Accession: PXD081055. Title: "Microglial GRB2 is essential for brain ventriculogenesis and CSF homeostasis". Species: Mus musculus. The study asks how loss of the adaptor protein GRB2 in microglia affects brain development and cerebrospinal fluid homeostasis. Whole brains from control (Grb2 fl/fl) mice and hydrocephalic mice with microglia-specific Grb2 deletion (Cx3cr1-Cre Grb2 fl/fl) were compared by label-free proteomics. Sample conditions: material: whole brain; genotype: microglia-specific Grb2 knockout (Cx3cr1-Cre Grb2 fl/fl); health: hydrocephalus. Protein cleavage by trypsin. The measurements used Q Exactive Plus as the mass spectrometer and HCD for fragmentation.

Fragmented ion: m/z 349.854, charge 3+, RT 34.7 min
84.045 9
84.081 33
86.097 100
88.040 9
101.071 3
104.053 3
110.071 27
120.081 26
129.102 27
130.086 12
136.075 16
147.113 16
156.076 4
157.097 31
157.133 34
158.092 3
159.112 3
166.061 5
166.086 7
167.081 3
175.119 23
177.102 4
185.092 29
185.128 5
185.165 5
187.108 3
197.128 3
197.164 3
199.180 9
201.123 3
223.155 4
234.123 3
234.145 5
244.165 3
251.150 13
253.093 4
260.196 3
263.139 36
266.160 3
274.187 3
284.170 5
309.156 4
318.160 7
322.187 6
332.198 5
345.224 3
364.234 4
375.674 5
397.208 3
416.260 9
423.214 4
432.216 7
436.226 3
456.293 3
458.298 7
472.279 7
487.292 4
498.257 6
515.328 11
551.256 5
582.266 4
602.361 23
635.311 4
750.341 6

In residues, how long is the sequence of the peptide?
9 residues.

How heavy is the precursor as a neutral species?
1046.540 Da [(m/z − 1.00728) × 3].

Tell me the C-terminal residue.
The residue is lysine (K).

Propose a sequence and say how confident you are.
AILDHTYSK, near certain, 99%

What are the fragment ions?
y1 147.113
y2 234.145
y3 397.208
y4 498.257
y5 635.311
y5^2 318.160
y6 750.341
y6^2 375.674
y7^2 432.216
b2 185.128
y1-18 129.102
y1-17 130.086
y5-18^2 309.156
y7-18^2 423.214
a2 157.133
imm K-17 84.081
imm L/I 86.097
imm D 88.040
imm H 110.071
imm Y 136.075

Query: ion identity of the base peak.
mz=86.097; ion=imm L/I; description=the immonium ion of leucine or isoleucine

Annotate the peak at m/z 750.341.
Ion y6 is the peak at m/z 750.341: the last 6 residues (DHTYSK), charge 1+.